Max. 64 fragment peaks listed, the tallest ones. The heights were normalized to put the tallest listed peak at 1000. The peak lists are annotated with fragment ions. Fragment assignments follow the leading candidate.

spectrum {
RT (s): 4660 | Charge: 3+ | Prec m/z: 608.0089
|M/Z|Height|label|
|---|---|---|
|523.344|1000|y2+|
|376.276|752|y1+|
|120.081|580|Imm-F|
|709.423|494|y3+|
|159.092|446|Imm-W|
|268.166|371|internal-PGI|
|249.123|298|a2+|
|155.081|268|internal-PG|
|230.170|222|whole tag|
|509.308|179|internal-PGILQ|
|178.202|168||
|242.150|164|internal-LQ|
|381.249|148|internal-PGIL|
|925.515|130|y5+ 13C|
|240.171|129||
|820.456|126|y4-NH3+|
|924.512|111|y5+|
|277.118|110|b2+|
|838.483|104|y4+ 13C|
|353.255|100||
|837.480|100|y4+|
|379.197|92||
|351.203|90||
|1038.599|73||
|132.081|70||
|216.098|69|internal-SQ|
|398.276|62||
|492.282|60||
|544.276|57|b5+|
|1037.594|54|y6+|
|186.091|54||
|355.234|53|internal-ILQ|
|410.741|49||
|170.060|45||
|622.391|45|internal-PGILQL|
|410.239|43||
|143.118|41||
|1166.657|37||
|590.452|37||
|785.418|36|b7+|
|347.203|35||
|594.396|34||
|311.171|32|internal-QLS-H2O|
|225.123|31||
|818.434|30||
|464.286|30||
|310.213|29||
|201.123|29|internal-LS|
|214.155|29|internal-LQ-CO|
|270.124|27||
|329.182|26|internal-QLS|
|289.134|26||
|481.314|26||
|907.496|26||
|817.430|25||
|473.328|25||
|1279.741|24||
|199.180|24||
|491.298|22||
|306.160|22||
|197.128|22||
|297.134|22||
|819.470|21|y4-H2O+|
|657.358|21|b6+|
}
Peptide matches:
1. FEPGILQLSQWFK[TMT6plex] (secure)
Modified residues: a TMT 6/10/11-plex tag on K13
Theoretical neutral mass: 1821.0028 Da
Mass error: +1.1 ppm
Intensity explained: 79%
Bonds covered: 9 of 12
Source protein: Prostaglandin reductase 2 (Ptgr2, Q8VDQ1)
Measured neutral mass: 1821.005 Da
Order not fixed by the main ion series: F1-E2, P3-I5

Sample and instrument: The sample material stems from Mus musculus. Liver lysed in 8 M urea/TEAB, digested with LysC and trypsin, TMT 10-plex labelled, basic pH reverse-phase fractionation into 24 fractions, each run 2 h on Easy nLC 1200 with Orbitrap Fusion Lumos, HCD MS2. Protein digestion was performed with trypsin. Fragmentation by HCD; spectra measured on Orbitrap Fusion Lumos.